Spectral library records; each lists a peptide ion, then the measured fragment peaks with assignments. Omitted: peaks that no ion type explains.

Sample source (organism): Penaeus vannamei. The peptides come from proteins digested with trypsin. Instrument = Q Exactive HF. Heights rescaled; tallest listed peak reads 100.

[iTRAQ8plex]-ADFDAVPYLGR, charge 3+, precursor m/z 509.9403
112.087 (4) imm R-NH3
136.076 (10) imm Y
158.093 (5) y1-NH3
175.119 (22) y1
215.115 (4) y2-NH3
232.140 (6) y2
233.128 (17) internal PY-CO
261.123 (15) internal PY
263.102 (8) internal DF
303.173 (17) y5²⁺
328.197 (5) y3-NH3
345.224 (12) y3
374.208 (4) internal PYL
376.247 (15) b1
491.273 (34) b2
508.288 (18) y4
588.313 (5) y5-NH3
605.340 (100) y5
638.342 (6) b3
753.369 (57) b4
796.412 (6) a5
824.406 (34) b5
Match probability: 0.99

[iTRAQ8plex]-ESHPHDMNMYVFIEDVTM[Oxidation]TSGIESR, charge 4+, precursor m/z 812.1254
136.076 (50) imm Y
175.119 (11) y1
233.165 (17) internal FI-CO
243.135 (6) internal IE
245.077 (6) internal ED
249.090 (8) internal TM[Oxidation]
261.159 (8) internal FI
262.150 (28) y2
358.160 (9) internal IED
391.195 (21) y3
434.249 (10) b1
504.250 (11) b6²⁺
505.227 (8) internal FIED
561.299 (23) y5
626.784 (61) b8²⁺
648.332 (33) y6
658.341 (22) b3
692.306 (93) b9²⁺
749.379 (35) y7
773.837 (100) b10²⁺
823.370 (83) b11²⁺
832.417 (15) y8-CH4SO
896.412 (14) y8
896.904 (28) b12²⁺
933.465 (31) y9-CH4SO
997.464 (22) y9
1032.532 (7) y10-CH4SO
1075.485 (10) b15²⁺
1211.555 (8) y11
Match probability: 0.99

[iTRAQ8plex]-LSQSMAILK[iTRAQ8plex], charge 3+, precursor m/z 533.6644
104.053 (9) imm M
418.294 (13) b1
451.317 (30) y1
487.317 (3) b2-H2O
505.324 (100) b2
564.401 (19) y2
633.387 (4) b3
677.484 (4) y3
702.406 (8) b4-H2O
720.419 (11) b4
748.525 (4) y4
833.446 (2) b5-H2O
851.461 (7) b5
922.496 (12) b6
1035.584 (2) b7
Match probability: 0.99

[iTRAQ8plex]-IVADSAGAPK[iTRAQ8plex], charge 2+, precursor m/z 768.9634
390.300 (18) a1
418.294 (100) b1
451.317 (23) y1
517.362 (30) b2
548.369 (77) y2
588.401 (12) b3
676.431 (12) y4
703.429 (20) b4
790.457 (6) b5
834.497 (16) y6
861.504 (7) b6
918.520 (14) b7
949.523 (6) y7
989.557 (24) b8
1020.557 (10) y8
1119.634 (17) y9
Match probability: 0.99